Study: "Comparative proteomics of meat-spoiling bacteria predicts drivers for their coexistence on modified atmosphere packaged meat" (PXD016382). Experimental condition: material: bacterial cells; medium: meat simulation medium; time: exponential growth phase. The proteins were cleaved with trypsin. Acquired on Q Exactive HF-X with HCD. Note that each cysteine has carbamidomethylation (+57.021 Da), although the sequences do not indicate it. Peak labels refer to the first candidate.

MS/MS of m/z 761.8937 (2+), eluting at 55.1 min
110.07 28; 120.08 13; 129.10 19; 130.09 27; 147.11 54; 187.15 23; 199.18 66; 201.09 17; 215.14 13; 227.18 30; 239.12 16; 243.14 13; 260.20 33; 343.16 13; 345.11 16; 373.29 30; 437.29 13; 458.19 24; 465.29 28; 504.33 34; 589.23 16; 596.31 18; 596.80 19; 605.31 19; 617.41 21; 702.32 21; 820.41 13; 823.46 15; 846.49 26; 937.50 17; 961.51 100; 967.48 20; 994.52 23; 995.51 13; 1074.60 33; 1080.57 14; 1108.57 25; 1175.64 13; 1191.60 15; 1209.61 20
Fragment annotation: 147.11 [y1]; 820.41 [y7]; 967.48 [y8]; 1080.57 [y9]; 1209.61 [y10]; 605.31 [y10 2+]; 201.09 [b2]; 129.10 [y1-H2O]; 130.09 [y1-NH3]; 1191.60 [y10-H2O]; 596.31 [y10-H2O 2+]; 596.80 [y10-NH3 2+]; 120.08 [immonium F]
Top hit: EALELFIQEESSK (confidence 0.99)
Mods: none
Formula: C67H107N15O25
Calculated monoisotopic mass: 1521.7563 Da
Precursor error: +10.9 ppm
Share of listed intensity explained: 28%
Bonds covered: 6 of 12
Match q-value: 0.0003
Source protein: ATP-dependent protease ATPase subunit HslU (hslU, A0AAW9K418)
Residues: 249-261
Protein's organism: Carnobacterium maltaromaticum
Observed mass: 1521.773 Da
Apparently also in the isolation window: IITHPNFNGNTLDNDIMLIK [z=3] - 227.18 [b2]; 260.20 [y2]; 373.29 [y3]; 465.29 [b4]; 504.33 [y4]; 617.41 [y5]; 823.46 [b7]; 846.49 [y7]; 937.50 [b8]; 961.51 [y8]; 994.52 [b9]; 1074.60 [y9]; 1108.57 [b10]; 1175.64 [y10]